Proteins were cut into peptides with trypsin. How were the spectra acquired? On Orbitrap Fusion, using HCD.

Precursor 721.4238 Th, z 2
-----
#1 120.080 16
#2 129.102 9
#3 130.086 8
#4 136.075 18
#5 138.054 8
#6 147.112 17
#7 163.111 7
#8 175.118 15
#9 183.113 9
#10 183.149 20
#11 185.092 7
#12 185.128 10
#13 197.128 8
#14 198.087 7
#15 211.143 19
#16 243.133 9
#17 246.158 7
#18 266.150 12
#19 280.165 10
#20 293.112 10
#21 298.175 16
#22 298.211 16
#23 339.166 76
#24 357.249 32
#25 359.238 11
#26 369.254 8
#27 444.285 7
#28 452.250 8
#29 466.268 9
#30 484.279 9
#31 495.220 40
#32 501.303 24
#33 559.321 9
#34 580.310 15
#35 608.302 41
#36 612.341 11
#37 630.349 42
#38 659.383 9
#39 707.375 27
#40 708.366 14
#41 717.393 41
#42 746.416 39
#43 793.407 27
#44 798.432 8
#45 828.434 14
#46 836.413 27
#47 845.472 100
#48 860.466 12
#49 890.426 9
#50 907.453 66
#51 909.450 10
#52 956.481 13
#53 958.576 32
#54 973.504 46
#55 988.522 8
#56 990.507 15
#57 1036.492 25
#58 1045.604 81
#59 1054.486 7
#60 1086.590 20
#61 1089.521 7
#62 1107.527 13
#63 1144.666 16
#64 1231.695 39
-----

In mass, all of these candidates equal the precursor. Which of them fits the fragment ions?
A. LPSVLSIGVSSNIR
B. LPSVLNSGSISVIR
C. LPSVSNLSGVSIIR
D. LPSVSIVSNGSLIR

LPSVSIVSNGSLIR, listed as D. Matched b and y ions per candidate: 7 for A, 6 for B, 9 for C and 11 for D.

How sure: secure
Labelled peaks:
m/z 175.118: y1
m/z 659.383: y6
m/z 746.416: y7
m/z 845.472: y8
m/z 958.576: y9
m/z 1045.604: y10
m/z 1144.666: y11
m/z 1231.695: y12
m/z 211.143: b2
m/z 298.175: b3
m/z 484.279: b5
m/z 280.165: b3-18
m/z 466.268: b5-18
m/z 183.149: a2